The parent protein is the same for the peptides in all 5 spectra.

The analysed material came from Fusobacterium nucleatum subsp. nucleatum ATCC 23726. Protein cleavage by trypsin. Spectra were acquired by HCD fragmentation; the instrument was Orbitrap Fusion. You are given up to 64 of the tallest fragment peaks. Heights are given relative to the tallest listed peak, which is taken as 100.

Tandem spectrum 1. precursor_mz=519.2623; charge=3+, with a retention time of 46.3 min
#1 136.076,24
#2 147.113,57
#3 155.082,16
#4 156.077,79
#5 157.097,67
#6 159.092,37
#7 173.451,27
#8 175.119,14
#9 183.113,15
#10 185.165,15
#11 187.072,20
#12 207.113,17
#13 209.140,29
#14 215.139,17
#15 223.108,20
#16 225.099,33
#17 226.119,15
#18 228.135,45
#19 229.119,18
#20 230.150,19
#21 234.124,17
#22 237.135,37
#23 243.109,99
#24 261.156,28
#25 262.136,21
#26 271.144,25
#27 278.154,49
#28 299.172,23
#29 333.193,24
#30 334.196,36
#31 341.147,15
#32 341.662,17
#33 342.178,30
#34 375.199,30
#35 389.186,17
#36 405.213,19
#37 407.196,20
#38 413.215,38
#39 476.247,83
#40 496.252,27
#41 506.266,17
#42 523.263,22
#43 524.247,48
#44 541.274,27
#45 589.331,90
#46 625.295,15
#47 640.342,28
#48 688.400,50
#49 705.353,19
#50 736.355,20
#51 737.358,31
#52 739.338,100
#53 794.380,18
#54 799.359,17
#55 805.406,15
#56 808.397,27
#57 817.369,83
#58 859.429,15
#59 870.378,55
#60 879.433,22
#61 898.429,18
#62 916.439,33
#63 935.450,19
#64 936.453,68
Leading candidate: TKGEAGTGDVVQAVSH - 99%
Interpreted peaks: 156.08: y1, 243.11: y2, 342.18: y3, 413.22: y4, 207.11: y4^2, 541.27: y5, 271.14: y5^2, 640.34: y6, 230.15: b2, 817.37: b9, 916.44: b10, 225.10: y2-18, 523.26: y5-18, 524.25: y5-17, 262.14: y5-18^2, 799.36: b9-18, 898.43: b10-18, 299.17: int. VQA

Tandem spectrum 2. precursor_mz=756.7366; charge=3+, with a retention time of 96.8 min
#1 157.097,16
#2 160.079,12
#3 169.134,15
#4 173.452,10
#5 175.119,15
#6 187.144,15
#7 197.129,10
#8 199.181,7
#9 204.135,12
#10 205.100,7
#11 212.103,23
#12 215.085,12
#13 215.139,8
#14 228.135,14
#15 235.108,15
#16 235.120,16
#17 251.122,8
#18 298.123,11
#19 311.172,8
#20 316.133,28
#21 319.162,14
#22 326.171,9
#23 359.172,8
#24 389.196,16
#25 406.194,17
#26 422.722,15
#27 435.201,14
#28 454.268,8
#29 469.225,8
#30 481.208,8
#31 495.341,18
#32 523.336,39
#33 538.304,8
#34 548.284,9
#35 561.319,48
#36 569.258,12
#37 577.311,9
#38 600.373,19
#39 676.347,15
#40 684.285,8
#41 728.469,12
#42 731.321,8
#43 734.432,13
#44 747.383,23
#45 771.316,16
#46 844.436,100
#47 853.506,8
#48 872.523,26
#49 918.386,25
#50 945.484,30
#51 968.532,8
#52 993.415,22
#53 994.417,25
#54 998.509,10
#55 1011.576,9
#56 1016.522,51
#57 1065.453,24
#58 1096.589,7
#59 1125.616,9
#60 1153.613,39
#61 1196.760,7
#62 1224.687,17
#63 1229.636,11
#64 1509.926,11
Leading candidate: GRLPVPNFSAGGVATPADAALMR - 99%
Interpreted peaks: 175.12: y1, 561.32: y5, 676.35: y6, 747.38: y7, 844.44: y8, 422.72: y8^2, 945.48: y9, 1016.52: y10, 1229.64: y13, 523.34: b5, 734.43: b7, 968.53: b9, 1096.59: b11, 1153.61: b12, 577.31: b12^2, 998.51: y10-18, 495.34: a5, 1125.62: a12, 157.10: int. GV, 169.13: int. PV-28, 197.13: int. PV, 212.10: int. PN, 228.14: int. GVA, 235.11: int. FS, 311.17: int. VPN, 359.17: int. PNF

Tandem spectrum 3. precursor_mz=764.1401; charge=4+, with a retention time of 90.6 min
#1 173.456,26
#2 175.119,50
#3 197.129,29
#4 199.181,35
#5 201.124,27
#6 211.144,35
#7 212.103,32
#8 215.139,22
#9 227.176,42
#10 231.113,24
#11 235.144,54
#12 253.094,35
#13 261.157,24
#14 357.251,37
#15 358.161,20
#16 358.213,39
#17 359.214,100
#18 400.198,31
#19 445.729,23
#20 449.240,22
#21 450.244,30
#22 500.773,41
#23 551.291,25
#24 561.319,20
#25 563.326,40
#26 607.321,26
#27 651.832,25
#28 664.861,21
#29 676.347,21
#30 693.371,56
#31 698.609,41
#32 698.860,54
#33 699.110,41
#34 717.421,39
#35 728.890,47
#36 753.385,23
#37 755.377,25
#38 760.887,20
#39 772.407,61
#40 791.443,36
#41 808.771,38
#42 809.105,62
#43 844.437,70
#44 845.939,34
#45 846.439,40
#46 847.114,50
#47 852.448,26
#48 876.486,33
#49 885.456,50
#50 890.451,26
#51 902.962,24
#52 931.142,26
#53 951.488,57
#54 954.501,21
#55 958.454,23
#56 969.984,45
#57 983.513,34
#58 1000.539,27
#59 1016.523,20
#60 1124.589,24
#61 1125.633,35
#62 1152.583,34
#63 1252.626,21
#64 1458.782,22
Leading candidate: YVHDN[+0.9840]GRLPVPNFSAGGVATPADAALMRR - 90%
Interpreted peaks: 175.12: y1, 717.42: y6, 359.21: y6^2, 1000.54: y9, 500.77: y9^2, 664.86: y13^2, 693.37: y14^2, 728.89: y15^2, 772.41: y16^2, 845.94: y17^2, 902.96: y18^2, 951.49: y19^2, 808.77: y24^3, 847.11: y25^3, 885.46: y26^3, 931.14: y27^3, 698.61: y27^4, 400.20: b3, 1152.58: b10, 983.51: y9-17, 235.14: a2, 1124.59: a10, 197.13: int. PV, 211.14: int. LP, 212.10: int. PN, 253.09: int. HD, 698.86: y27^4 iso1, 699.11: y27^4 iso2, 809.11: y24^3 iso1, 846.44: y17^2 iso1

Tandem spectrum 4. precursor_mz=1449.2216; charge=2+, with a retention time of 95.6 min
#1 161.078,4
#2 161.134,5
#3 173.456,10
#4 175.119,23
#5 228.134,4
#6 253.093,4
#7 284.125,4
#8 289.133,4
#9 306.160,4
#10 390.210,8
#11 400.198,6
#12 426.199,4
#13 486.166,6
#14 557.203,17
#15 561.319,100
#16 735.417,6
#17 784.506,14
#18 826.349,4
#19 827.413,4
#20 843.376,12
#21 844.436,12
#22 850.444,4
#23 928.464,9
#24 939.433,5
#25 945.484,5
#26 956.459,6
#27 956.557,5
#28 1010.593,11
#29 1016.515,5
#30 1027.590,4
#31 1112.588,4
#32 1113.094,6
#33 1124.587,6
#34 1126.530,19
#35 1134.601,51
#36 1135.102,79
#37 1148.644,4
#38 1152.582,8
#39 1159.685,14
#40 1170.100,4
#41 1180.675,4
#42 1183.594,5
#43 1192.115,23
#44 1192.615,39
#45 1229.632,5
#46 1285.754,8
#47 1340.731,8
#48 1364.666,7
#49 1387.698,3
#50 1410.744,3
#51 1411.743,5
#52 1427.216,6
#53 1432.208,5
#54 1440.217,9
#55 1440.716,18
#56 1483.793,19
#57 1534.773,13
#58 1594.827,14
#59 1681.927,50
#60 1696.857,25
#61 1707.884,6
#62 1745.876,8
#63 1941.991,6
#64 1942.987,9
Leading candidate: YVHDN[+0.9840]GRLPVPNFSAGGVATPADAALMR - 99%
Interpreted peaks: 175.12: y1, 306.16: y2, 561.32: y5, 844.44: y8, 945.48: y9, 1016.52: y10, 1229.63: y13, 1387.70: y15, 1534.77: y16, 1745.88: y18, 1941.99: y20, 1134.60: y23^2, 1192.12: y24^2, 400.20: b3, 843.38: b7, 956.46: b8, 1152.58: b10, 289.13: y2-17, 827.41: y8-17, 928.46: y9-17, 1183.59: y24-17^2, 826.35: b7-17, 939.43: b8-17, 1124.59: a10, 1440.22: parent-18^2, 1440.72: parent-17^2, 228.13: int. GVA, 253.09: int. HD, 284.13: int. PAD, 426.20: int. PADAA, 1135.10: y23^2 iso1, 1192.62: y24^2 iso1, 1942.99: y20 iso1

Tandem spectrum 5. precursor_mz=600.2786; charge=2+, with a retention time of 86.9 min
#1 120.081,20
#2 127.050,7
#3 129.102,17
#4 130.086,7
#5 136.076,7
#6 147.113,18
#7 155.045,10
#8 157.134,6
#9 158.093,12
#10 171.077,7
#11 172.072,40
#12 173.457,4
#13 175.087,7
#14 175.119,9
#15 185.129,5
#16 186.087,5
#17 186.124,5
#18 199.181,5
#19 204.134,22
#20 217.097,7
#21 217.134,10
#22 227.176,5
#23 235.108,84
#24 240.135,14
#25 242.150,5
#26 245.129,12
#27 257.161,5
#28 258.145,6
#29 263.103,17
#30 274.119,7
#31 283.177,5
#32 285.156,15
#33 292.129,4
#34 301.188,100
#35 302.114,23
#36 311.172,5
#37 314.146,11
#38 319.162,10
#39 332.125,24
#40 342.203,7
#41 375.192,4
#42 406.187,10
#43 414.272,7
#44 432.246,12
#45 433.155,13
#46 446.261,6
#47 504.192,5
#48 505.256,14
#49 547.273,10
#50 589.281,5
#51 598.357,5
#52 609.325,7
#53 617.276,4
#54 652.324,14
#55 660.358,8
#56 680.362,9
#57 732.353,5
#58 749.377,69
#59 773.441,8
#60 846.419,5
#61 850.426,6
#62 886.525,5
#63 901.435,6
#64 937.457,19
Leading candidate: DFSTPFVCGAR - 99%
Interpreted peaks: 175.12: y1, 406.19: y4, 505.26: y5, 652.32: y6, 749.38: y7, 375.19: y7^2, 850.43: y8, 937.46: y9, 263.10: b2, 158.09: y1-17, 732.35: y7-17, 332.13: b3-18, 235.11: a2, 120.08: imm. F

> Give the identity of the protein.
Pyridoxal 5'-phosphate synthase subunit PdxS (pdxS, Q8RDP7).

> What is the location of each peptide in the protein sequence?
DFSTPFVCGAR (108-118), TKGEAGTGDVVQAVSH (136-151), YVHDNGRLPVPNFSAGGVATPADAALMR (186-213), YVHDNGRLPVPNFSAGGVATPADAALMRR (186-214), GRLPVPNFSAGGVATPADAALMR (191-213).

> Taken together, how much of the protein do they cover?
Coverage = 56/280 residues = 20%.